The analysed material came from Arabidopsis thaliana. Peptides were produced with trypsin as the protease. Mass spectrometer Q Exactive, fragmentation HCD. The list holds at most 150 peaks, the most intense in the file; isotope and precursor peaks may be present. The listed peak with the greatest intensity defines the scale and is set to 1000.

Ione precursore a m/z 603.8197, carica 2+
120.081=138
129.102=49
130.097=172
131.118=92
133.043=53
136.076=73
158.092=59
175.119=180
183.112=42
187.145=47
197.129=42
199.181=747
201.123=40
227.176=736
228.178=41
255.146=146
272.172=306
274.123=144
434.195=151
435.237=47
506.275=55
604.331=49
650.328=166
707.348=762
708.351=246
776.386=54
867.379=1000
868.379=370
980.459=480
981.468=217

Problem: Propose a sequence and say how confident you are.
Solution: LLIC(cam)GGSAYPR
Confidence in the match: secure, 99%

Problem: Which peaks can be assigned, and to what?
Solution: 175.119 y1, 272.172 y2, 435.237 y3, 506.275 y4, 650.328 y6, 707.348 y7, 867.379 y8, 434.195 y8 2+, 980.459 y9, 227.176 b2, 158.092 y1-NH3, 255.146 y2-NH3, 199.181 a2, 274.123 internal-IC(cam), 133.043 immonium C(cam), 136.076 immonium Y, 228.178 b2 isotope, 708.351 y7 isotope, 868.379 y8 isotope, 981.468 y9 isotope